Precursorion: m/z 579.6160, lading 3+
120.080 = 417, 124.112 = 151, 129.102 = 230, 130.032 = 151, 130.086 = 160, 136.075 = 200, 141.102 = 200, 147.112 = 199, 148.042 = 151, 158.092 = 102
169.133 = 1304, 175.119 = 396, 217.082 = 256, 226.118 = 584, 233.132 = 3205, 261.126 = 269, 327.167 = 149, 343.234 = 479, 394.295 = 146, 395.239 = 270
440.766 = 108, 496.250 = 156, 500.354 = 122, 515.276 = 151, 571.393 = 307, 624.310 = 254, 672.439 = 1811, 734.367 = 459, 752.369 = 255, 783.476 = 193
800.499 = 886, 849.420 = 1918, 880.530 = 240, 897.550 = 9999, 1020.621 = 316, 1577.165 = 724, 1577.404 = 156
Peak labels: 175.12: y_1 | 496.25: y_4 | 624.31: y_5 | 752.37: y_6 | 849.42: y_7 | 158.09: y_1-NH3 | 120.08: imm F
Sequences that fit:
  AC(+57.02)TGSIANLPQQSFSR: fairly confident
Mods: carbamidomethylation on C2 | Formula: C72H117N23O25S | Precursor mass error: -2.9 ppm | Matched intensity: 13% | Bond coverage: 5 of 15 | Observed mass: 1735.826 Da | Order not fixed by the main ion series: A1-L9, S13-S15
Probably mixed in: M(+15.99)IPQTALVIR/2 at m/z 579.34, with 261.13: b_2 | 500.35: y_4 | 571.39: y_5 | 672.44: y_6 | 800.50: y_7 | 897.55: y_8

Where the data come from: The origin of the sample is Schistosoma mansoni. Sample conditions: material: esophageal fragment of adult worm; time: adult, 45 days after mouse infection. enzyme=trypsin. Tandem mass spectra were obtained on Q Exactive HF.